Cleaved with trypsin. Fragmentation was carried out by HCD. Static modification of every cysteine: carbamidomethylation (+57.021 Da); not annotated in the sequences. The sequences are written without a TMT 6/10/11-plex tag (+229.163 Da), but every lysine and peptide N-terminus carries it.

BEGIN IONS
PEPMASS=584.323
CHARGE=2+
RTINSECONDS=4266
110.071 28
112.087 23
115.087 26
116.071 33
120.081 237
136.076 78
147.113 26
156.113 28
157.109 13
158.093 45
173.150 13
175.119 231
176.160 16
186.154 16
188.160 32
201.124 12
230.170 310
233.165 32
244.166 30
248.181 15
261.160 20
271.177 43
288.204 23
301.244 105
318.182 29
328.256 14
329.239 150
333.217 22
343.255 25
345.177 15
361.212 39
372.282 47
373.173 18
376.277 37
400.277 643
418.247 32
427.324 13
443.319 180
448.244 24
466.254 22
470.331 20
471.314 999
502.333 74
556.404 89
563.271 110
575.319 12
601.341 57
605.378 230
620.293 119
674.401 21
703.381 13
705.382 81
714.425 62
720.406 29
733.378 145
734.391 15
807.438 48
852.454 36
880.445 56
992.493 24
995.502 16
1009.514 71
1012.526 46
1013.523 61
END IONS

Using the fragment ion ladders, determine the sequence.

The precursor m/z of 584.323 at charge 2+ translates to a neutral mass of 1166.631 Da.

Take water plus a proton (19.018) as the start and read the y series from the C-terminus:
y1 175.119: +156.101 = R
y2 288.204: +113.085 = L/I
y ion 605.378: +317.174 = residues not identified by this step
y ion 720.406: +115.028 = D
y ion 807.438: +87.032 = S
From the final y ion to the whole peptide (MH+): 360.20 = M with the terminal +229.16

b ions read from the N-terminal end; the starting point is a proton (1.007):
b1 361.212: +360.205 = M with the terminal +229.16
b2 448.244: +87.032 = S
b3 563.271: +115.027 = D
b4 620.293: +57.022 = G
b5 733.378: +113.085 = L/I
b6 880.445: +147.067 = F
How far from the last b ion to MH+ minus water? 269.18 = a gap that fits L/I + R (order open)

The matched peptide reads MSDGLFLR and has a calculated mass of 1166.632 Da. Telling L from I takes more than these masses.

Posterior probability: 99%
Assigned peaks:
112.087 R-NH3 immonium
120.081 F immonium
157.109 y(1)-H2O
158.093 y(1)-NH3
175.119 y(1)
230.170 whole tag
271.177 y(2)-NH3
288.204 y(2)
318.182 int(GLF)
333.217 a(1)
361.212 b(1)
373.173 int(SDGL)
418.247 y(3)-NH3
448.244 b(2)
563.271 b(3)
575.319 parent-H2O++
605.378 y(5)
620.293 b(4)
703.381 y(6)-NH3
705.382 a(5)
720.406 y(6)
733.378 b(5)
807.438 y(7)
852.454 a(6)
880.445 b(6)